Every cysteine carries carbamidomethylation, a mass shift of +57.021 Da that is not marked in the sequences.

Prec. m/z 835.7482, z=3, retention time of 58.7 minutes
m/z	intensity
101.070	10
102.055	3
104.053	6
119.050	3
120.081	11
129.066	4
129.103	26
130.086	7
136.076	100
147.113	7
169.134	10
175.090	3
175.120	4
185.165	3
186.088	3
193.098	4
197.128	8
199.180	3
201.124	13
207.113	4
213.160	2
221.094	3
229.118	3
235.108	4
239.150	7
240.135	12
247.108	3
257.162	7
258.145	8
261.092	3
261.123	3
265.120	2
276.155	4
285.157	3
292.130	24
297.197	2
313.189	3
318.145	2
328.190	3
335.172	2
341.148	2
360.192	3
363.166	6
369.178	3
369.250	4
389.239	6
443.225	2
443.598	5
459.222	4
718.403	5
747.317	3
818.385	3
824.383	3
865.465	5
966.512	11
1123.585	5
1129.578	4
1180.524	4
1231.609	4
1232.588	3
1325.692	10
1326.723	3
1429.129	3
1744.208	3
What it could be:
1. AGYAAMETQKEPVYTFSEIIEK | 99%
PTMs: none
Formula: C113H173N25O37S
Mass error: +3.3 ppm
Matched intensity: 72%
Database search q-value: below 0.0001
Protein match: SSD domain-containing protein (HMPREF9195_00401, A0AA87NNA2)
Residues: 599-620
Residues the ladder does not order: A1-G2, A5-E11, P12-V13, S17-I19
Fragment ions:
| m/z | ion |
|---|---|
| 147.113 | y1 |
| 276.155 | y2 |
| 389.239 | y3 |
| 718.403 | y6 |
| 865.465 | y7 |
| 966.512 | y8 |
| 1129.578 | y9 |
| 1325.692 | y11 |
| 129.066 | b2 |
| 292.130 | b3 |
| 363.166 | b4 |
| 1180.524 | b11 |
| 129.103 | y1-H2O |
| 130.086 | y1-NH3 |
| 258.145 | y2-H2O |
| 101.070 | a2 |
| 335.172 | a4 |
| 169.134 | internal PV-CO |
| 193.098 | internal GY-CO |
| 197.128 | internal PV |
| 207.113 | internal YA-CO |
| 221.094 | internal GY |
| 235.108 | internal YA |
| 247.108 | internal YT-H2O |
| 257.162 | internal QK |
| 261.092 | internal ME |
| 265.120 | internal YT |
| 360.192 | internal PVY |
| 102.055 | E immonium |
| 104.053 | M immonium |
| 120.081 | F immonium |
| 136.076 | Y immonium |

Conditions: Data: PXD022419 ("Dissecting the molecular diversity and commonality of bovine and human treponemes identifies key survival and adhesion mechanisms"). The enzyme used for digestion was trypsin. The data come from Q Exactive.